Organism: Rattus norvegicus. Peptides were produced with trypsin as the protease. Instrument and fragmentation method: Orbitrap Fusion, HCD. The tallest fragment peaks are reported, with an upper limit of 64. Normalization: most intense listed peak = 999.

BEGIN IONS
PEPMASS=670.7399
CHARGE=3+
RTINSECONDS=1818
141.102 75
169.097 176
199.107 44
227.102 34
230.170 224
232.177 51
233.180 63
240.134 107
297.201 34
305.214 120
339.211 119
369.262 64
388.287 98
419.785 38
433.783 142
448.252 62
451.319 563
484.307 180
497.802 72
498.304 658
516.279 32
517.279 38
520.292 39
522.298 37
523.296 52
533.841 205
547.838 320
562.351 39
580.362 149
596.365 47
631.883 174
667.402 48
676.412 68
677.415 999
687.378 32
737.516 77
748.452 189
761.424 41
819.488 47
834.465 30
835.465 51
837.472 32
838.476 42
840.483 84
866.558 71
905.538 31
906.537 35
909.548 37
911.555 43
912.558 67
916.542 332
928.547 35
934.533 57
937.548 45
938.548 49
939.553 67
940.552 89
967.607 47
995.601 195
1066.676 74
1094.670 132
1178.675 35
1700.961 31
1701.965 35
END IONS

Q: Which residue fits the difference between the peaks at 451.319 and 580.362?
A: The observed gap, 129.043, agrees with the residue mass of glutamate (E), 129.043.

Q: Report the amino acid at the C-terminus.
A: Lysine, K.

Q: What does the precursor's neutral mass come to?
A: By the relation M = (m/z − 1.00728) × 3, M is 2009.198 Da.

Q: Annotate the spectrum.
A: 451.319 is y1 +K(tmtpro), 580.362 is y2 +E, 677.415 is y3 +P, 339.211 is y3^2+, 748.452 is y4 +A, 819.488 is y5 +A, 916.542 is y6 +P, 737.516 is b1 +(tmtpro)-K(tmtpro), 369.262 is b1^2+, 866.558 is b2 +E, 433.783 is b2^2+, 995.601 is b3 +E, 498.304 is b3^2+, 1094.670 is b4 +V, 547.838 is b4^2+, 596.365 is b5^2+ +P, 631.883 is b6^2+ +A, 667.402 is b7^2+ +A, 562.351 is y2-H2O, 967.607 is a3, 1066.676 is a4, 141.102 is internal PA-CO, 169.097 is internal PA, 199.107 is internal PE-CO, 227.102 is internal PE, 240.134 is internal PAA, 305.214 is whole tag

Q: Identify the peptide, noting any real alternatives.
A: (tmtpro)-K(tmtpro)EEVPAAPEK(tmtpro) - almost certain

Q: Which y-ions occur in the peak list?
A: y1, y2, y3, y4, y5 and y6.